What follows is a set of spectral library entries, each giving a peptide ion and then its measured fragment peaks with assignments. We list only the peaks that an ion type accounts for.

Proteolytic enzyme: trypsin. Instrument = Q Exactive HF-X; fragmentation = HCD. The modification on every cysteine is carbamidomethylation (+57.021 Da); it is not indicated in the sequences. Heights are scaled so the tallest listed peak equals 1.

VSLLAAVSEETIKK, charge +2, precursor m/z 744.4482
BEGIN PEAKS
129.104(0.309) y1-H2O
147.115(0.271) y1
185.131(0.236) int(LA)
187.110(0.173) b2
199.074(0.213) int(SE-H2O)
217.085(0.417) int(SE)
275.212(0.155) y2
282.185(0.893) b3-H2O
300.196(0.443) b3
314.211(0.154) int(SLL)
413.281(0.152) b4
555.359(0.160) b6
594.852(0.188) y11^2
651.399(0.177) y12^2
834.468(0.598) y7
933.537(0.498) y8
1004.575(0.832) y9
1075.613(1.000) y10
1188.698(0.314) y11
END PEAKS
ID confidence: 99%